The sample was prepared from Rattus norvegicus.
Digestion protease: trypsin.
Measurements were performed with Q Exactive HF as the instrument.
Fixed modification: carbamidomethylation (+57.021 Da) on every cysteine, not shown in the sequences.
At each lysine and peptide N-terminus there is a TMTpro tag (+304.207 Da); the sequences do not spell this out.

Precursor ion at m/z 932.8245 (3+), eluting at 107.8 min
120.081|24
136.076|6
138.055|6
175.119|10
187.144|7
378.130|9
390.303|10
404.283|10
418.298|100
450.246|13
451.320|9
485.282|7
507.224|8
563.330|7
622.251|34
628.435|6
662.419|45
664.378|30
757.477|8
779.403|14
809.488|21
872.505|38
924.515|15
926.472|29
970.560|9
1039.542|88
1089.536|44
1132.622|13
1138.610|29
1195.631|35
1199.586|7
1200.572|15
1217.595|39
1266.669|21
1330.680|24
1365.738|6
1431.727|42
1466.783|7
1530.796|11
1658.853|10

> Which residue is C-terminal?
R, that is, arginine.

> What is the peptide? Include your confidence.
IPFFDDVGAVTLQYFDTLFQR, 99%

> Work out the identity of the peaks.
{"120.08": "immonium F", "136.08": "immonium Y", "175.12": "y1", "378.13": "internal FDD", "390.30": "a1", "418.30": "b1", "450.25": "y3", "507.22": "internal PFFD", "563.33": "y4", "622.25": "internal PFFDD", "662.42": "b3", "664.38": "y5", "779.40": "y6", "809.49": "b4", "924.52": "b5", "926.47": "y7", "1039.54": "b6", "1089.54": "y8", "1138.61": "b7", "1195.63": "b8", "1199.59": "y9-H2O", "1200.57": "y9-NH3", "1217.60": "y9", "1266.67": "b9", "1330.68": "y10", "1365.74": "b10", "1431.73": "y11", "1466.78": "b11", "1530.80": "y12", "1658.85": "y14"}

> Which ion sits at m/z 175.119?
What appears at m/z 175.119 is y1, namely the last residue (R), charge 1+.

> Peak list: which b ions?
b1, b3, b4, b5, b6, b7, b8, b9, b10 and b11.

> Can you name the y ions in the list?
y1, y3, y4, y5, y6, y7, y8, y9, y10, y11, y12 and y14.